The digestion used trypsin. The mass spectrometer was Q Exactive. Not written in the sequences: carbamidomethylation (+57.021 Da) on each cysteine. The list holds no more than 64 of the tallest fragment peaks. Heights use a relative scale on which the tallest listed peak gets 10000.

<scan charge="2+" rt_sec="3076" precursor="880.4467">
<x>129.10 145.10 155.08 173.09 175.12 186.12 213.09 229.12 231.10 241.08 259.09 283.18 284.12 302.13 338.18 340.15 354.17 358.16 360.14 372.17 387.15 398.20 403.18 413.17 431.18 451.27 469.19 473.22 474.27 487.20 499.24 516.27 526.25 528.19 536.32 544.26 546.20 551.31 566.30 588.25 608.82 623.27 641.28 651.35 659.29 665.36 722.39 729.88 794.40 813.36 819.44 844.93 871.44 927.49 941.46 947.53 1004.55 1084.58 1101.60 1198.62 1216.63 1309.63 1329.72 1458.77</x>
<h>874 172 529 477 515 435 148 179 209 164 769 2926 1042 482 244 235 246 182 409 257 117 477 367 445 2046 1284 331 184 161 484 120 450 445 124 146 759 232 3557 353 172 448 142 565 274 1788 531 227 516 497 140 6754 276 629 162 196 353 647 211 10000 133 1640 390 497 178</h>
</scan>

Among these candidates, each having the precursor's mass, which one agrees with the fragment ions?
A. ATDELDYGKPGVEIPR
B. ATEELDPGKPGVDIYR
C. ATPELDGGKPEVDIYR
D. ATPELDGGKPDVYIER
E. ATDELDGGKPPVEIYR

B, i.e. ATEELDPGKPGVDIYR. b and y ions with a match: 4 for A, 27 for B, 9 for C, 4 for D and 7 for E.

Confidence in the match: high, 99%
Identified fragments:
175.12 → y1
338.18 → y2
451.27 → y3
566.30 → y4
665.36 → y5
722.39 → y6
819.44 → y7
947.53 → y8
474.27 → y8^2
1004.55 → y9
1101.60 → y10
551.31 → y10^2
1216.63 → y11
608.82 → y11^2
1329.72 → y12
1458.77 → y13
729.88 → y13^2
794.40 → y14^2
844.93 → y15^2
173.09 → b2
302.13 → b3
431.18 → b4
544.26 → b5
659.29 → b6
813.36 → b8
941.46 → b9
1309.63 → b13
1084.58 → y10-NH3
1198.62 → y11-H2O
155.08 → b2-H2O
284.12 → b3-H2O
413.17 → b4-H2O
526.25 → b5-H2O
641.28 → b6-H2O
145.10 → a2
403.18 → a4
516.27 → a5
871.44 → p-H2O^2
186.12 → int GK
213.09 → int DP
229.12 → int LD
231.10 → int TE
241.08 → int EE-H2O
259.09 → int EE
283.18 → int PGK
340.15 → int ELD-H2O
354.17 → int EEL-H2O
358.16 → int ELD
360.14 → int TEE
372.17 → int EEL
398.20 → int DPGK
473.22 → int TEEL
487.20 → int EELD
536.32 → int PGKPGV